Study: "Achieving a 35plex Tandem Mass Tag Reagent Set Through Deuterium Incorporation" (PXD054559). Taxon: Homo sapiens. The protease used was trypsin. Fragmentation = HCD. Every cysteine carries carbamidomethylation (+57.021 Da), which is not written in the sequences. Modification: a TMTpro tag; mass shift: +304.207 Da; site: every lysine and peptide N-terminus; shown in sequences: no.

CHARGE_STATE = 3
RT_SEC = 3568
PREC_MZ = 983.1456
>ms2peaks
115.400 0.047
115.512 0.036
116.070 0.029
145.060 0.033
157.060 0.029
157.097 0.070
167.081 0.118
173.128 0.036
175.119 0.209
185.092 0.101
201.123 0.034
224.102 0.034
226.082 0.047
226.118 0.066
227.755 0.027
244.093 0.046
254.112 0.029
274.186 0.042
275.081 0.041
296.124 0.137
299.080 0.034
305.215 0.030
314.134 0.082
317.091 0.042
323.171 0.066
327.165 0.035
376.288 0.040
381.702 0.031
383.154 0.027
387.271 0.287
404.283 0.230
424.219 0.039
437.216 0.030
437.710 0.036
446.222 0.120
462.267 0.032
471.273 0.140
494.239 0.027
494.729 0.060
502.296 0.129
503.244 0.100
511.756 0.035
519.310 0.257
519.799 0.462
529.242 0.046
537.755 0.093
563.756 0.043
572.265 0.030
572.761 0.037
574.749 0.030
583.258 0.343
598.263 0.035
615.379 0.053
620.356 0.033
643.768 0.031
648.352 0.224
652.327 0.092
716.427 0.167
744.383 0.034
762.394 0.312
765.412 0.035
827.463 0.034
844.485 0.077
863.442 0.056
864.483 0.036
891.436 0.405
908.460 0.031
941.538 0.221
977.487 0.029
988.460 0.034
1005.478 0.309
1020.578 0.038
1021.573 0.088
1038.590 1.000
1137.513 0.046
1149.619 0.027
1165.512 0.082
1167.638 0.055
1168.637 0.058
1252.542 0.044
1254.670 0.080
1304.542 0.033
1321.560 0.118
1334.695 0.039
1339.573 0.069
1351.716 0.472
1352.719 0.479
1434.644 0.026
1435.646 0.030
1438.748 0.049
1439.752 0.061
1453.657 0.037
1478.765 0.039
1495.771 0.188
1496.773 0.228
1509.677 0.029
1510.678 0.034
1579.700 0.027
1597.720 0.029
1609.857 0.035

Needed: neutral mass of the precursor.
The calculation (m/z − 1.00728) × 3 returns 2946.415 Da.

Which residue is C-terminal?
It is arginine (R).

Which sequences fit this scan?
VDENENCSSLGSPSEPPQTLDLVR
Confidence: 0.99

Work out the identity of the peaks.
145.060	int(GS)
157.097	int(SP-CO)
167.081	int(SP-H2O)
173.128	int(SL-CO)
175.119	y1
185.092	int(SP)
201.123	int(SL)
226.082	int(EN-H2O)
226.118	int(PQ)
244.093	int(EN)
274.186	y2
275.081	int(NC)
296.124	int(PSE-H2O)
305.215	whole tag
314.134	int(PSE)
323.171	int(PPQ)
327.165	int(PQT)
376.288	a1
387.271	y3
404.283	b1
424.219	int(PPQT)
462.267	y8-H2O^2
471.273	y8^2
502.296	y4
519.310	b2
519.799	y9^2
615.379	y5
620.356	a3
648.352	b3
652.327	int(PPQTLD)
716.427	y6
744.383	b4-H2O
762.394	b4
827.463	y7-NH3
844.485	y7
863.442	a5
891.436	b5
941.538	y8
977.487	a6
988.460	b6-NH3
1005.478	b6
1020.578	y9-H2O
1021.573	y9-NH3
1038.590	y9
1137.513	a7
1149.619	y10-H2O
1165.512	b7
1167.638	y10
1168.637	y10 13C
1252.542	b8
1254.670	y11
1321.560	b9-H2O
1334.695	y12-NH3
1339.573	b9
1351.716	y12
1352.719	y12 13C
1434.644	b10-H2O
1435.646	b10-H2O 13C
1438.748	y13
1439.752	y13 13C
1495.771	y14
1496.773	y14 13C
1509.677	b11
1510.678	b11 13C

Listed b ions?
b1, b2, b3, b4, b5, b6, b7, b8, b9 and b11.

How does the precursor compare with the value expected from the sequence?
From the calculated m/z, 983.1473, an error of -1.8 ppm follows.